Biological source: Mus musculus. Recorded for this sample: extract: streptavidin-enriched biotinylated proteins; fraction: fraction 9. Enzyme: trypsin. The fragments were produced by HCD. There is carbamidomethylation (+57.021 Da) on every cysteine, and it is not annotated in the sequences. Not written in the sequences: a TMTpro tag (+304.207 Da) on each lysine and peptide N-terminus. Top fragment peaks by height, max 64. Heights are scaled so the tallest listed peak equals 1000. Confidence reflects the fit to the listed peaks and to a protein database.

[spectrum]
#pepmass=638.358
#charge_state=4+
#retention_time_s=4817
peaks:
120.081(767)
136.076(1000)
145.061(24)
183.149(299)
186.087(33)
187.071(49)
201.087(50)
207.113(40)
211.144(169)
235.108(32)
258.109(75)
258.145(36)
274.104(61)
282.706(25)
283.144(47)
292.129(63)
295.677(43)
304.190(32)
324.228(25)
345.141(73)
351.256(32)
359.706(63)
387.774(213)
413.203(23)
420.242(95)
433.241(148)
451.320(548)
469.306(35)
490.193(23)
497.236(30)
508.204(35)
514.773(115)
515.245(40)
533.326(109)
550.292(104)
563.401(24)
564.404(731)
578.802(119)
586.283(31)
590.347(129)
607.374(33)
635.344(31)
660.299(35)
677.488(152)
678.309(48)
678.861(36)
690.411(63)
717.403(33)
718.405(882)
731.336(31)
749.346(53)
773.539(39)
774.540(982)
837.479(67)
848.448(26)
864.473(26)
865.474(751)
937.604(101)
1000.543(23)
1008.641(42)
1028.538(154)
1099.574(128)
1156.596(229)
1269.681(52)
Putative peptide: DLGQFYAGLSGEAYPIIK [99%]
Modified residues: only the fixed ones; Monoisotopic mass: 2549.4027 Da; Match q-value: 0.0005; Source protein: EPM2A-interacting protein 1 (Epm2aip1, Q8VEH5); Organism: Mus musculus
Identified fragments: immonium Y at 136.076 | y4 at 774.540 | b4 at 718.405 | immonium F at 120.081 | b5 at 865.474 | y2 at 564.404 | y1 at 451.320 | internal-PI-CO at 183.149 | b8 at 1156.596 | y4^2 at 387.774 | internal-PI at 211.144 | b6 at 1028.538 | y3 at 677.488 | b3 at 590.347 | b7 at 1099.574 | b2 at 533.326 | y5 at 937.604 | b1 at 420.242 | internal-GEA at 258.109 | internal-SGEA at 345.141 | a5 at 837.479 | a4 at 690.411 | internal-YAG at 292.129 | internal-SGE at 274.104 | b9 at 1269.681 | internal-EA at 201.087 | internal-GE at 187.071 | y6 at 1008.641 | internal-YA-CO at 207.113 | internal-GLS at 258.145 | y5^2 at 469.306 | internal-GQ at 186.087 | internal-YA at 235.108 | b5-NH3 at 848.448 | y2^2 at 282.706 | internal-PII at 324.228 | internal-SG at 145.061 | y16-H2O^2 at 1000.543